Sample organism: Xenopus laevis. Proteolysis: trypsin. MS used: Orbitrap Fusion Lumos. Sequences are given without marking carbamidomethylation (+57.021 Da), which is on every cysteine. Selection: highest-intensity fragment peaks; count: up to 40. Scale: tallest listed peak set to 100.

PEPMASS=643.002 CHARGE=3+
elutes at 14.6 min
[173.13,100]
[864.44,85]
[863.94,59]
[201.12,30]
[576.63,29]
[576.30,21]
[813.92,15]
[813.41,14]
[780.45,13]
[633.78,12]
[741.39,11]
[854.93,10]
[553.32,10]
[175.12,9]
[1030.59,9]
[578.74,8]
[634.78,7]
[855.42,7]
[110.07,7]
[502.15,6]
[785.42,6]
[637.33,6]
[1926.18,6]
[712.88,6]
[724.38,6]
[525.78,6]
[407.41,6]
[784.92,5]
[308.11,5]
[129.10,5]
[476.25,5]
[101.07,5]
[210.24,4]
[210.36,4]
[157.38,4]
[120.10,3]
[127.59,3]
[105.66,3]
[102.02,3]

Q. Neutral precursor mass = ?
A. Applying (m/z − 1.00728) × 3 yields 1925.984 Da.

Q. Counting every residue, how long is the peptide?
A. Length: 17 residues.

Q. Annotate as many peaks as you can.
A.
- y(1), 175.12
- y(4), 553.32
- y(6), 780.45
- y(8), 1030.59
- y(11)++, 712.88
- y(12)++, 741.39
- y(14)++, 813.41
- y(15)++, 863.94
- y(15)+++, 576.30
- b(2), 201.12
- y(15)-H2O++, 854.93
- y(15)-NH3++, 855.42
- a(2), 173.13
- parent-NH3+++, 637.33
- immonium Q, 101.07
- immonium H, 110.07
- y(15)+++ isotope, 576.63
- y(14)++ isotope, 813.92
- y(15)++ isotope, 864.44

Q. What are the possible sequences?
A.
  TVTGSGHQEHINIHQLR [firm, 99%]